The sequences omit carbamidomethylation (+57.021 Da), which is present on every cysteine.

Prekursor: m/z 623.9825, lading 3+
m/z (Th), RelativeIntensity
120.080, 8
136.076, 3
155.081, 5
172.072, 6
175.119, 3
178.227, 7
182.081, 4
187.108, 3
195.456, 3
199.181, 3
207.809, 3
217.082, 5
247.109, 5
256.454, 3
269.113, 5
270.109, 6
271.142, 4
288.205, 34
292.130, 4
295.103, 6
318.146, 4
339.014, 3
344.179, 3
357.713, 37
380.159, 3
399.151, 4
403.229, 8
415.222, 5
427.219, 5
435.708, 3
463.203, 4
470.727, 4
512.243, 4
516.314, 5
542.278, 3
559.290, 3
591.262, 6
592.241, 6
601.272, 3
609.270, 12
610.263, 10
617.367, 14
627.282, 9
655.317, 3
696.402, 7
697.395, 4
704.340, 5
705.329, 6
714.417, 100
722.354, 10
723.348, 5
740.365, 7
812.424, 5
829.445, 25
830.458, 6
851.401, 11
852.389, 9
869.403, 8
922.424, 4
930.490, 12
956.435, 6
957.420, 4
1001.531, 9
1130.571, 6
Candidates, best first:
  QYSFTIEATDPTIDLR - 99%
Calculated monoisotopic mass: 1868.9156 Da
Bonds covered: 12 of 15
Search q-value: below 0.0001
Marked peaks: 120.08: imm(F) | 136.08: imm(Y) | 175.12: y1 | 217.08: int TD | 288.21: y2 | 292.13: b2 | 357.71: y6^2+ | 403.23: y3 | 415.22: y7^2+ | 427.22: int DPTI | 516.31: y4 | 609.27: b5-H2O | 617.37: y5 | 627.28: b5 | 696.40: y6-H2O | 697.40: y6-NH3 | 714.42: y6 | 722.35: b6-H2O | 723.35: b6-NH3 | 740.37: b6 | 812.42: y7-NH3 | 829.45: y7 | 851.40: b7-H2O | 852.39: b7-NH3 | 869.40: b7 | 922.42: b8-H2O | 930.49: y8 | 1001.53: y9 | 1130.57: y10

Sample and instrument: Protease for the digest: trypsin. Measured on Orbitrap Fusion Lumos (HCD).